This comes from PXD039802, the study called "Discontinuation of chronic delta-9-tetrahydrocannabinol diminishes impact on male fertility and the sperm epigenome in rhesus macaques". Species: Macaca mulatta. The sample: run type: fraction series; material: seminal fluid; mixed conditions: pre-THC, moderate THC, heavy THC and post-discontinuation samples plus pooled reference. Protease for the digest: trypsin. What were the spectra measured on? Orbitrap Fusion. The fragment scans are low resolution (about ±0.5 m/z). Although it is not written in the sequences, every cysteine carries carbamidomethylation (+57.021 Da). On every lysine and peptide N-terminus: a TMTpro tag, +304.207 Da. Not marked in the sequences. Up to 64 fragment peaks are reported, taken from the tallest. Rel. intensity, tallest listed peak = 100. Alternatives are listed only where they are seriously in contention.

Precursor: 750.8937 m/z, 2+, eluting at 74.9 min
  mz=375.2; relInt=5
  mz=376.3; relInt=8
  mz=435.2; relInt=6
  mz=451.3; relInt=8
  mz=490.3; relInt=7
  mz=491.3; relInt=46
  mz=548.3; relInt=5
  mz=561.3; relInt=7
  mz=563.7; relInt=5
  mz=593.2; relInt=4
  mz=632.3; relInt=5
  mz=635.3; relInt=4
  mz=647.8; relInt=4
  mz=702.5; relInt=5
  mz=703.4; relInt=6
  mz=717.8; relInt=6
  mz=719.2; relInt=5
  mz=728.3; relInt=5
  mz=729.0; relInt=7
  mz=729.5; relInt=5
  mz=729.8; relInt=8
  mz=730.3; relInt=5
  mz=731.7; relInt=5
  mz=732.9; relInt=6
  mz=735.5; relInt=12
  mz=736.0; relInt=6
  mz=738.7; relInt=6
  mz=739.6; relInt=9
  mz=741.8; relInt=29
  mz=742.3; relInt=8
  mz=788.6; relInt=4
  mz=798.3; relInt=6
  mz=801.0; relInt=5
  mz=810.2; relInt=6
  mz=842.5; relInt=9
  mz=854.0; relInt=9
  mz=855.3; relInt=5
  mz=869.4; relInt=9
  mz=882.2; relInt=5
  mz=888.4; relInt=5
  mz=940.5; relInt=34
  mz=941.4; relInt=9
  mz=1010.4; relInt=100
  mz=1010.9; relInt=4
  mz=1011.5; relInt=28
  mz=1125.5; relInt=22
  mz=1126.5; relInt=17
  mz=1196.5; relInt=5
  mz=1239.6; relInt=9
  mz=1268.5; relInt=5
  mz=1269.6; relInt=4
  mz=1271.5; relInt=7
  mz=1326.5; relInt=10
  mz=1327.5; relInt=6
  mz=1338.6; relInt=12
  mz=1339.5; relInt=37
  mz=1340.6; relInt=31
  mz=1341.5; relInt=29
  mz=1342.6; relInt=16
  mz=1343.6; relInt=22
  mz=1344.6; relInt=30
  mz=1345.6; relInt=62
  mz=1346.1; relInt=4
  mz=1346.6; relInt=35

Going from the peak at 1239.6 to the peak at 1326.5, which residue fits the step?
The gap is 86.9, which matches serine (S), residue mass 87.0.

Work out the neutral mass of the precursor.
1499.773 Da. Working: subtract the proton mass 1.00728 from the m/z, then multiply by 2.

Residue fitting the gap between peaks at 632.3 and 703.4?
The residue matching the gap of 71.1 is alanine (A), residue mass 71.0.

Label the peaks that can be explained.
375.2: y3 +LSR, 561.3: y4 +W, 632.3: y5 +A, 703.4: y6 +A, 1010.4: y9 +GSY, 1125.5: y10 +D, 376.3: b1 +A, 491.3: b2 +D, 548.3: b3 +G, 635.3: b4 +S, 798.3: b5 +Y, 869.4: b6 +A, 940.5: b7 +A, 1239.6: b9 +WL, 1326.5: b10 +S, 741.8: p-H2O++, 941.4: b7 13C, 1327.5: b10 13C

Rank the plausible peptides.
1. ADGSYAAWLSR | almost certain